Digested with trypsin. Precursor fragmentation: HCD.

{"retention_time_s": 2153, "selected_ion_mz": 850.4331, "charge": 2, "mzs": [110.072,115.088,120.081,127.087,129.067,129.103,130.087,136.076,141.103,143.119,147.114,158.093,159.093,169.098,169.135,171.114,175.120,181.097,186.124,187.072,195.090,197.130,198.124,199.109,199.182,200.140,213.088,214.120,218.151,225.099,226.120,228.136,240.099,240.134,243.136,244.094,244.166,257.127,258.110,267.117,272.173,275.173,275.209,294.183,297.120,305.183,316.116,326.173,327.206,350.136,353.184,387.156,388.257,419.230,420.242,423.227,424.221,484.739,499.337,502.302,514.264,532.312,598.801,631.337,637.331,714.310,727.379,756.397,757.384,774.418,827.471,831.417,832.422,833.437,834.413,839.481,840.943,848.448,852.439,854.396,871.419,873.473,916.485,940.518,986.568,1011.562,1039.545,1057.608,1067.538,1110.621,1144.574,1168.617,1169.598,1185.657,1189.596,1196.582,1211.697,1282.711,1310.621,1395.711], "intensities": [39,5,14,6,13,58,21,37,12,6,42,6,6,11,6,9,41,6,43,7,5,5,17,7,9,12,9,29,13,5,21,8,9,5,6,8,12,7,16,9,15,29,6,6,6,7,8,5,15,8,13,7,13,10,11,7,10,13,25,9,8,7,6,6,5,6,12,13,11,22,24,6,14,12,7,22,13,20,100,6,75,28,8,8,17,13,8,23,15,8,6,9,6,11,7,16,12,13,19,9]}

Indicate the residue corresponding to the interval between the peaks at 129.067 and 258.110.
Subtraction gives 129.043, which matches the residue mass of glutamate (E) (129.043).

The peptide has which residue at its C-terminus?
Residue: lysine (K).

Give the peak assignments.
147.114 = y1 +K, 218.151 = y2 +A, 305.183 = y3 +S, 419.230 = y4 +N, 532.312 = y5 +L, 774.418 = y7 +NQ, 873.473 = y8 +V, 986.568 = y9 +L, 1057.608 = y10 +A, 1185.657 = y11 +Q, 129.067 = b2 +AG, 258.110 = b3 +E, 387.156 = b4 +E, 714.310 = b7 +QQA, 1395.711 = b13, 129.103 = y1-H2O, 130.087 = y1-NH3, 200.140 = y2-H2O, 756.397 = y7-H2O, 757.384 = y7-NH3, 240.099 = b3-H2O, 316.116 = int. GEE, 327.206 = int. LVN

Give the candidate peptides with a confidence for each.
AGEEQQALVNQLNSAK
Estimated probability: 99%

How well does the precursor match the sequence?
Computed m/z 850.4341, giving -1.2 ppm error.

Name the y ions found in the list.
y1, y2, y3, y4, y5, y7, y8, y9, y10 and y11.

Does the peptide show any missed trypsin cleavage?
There are none.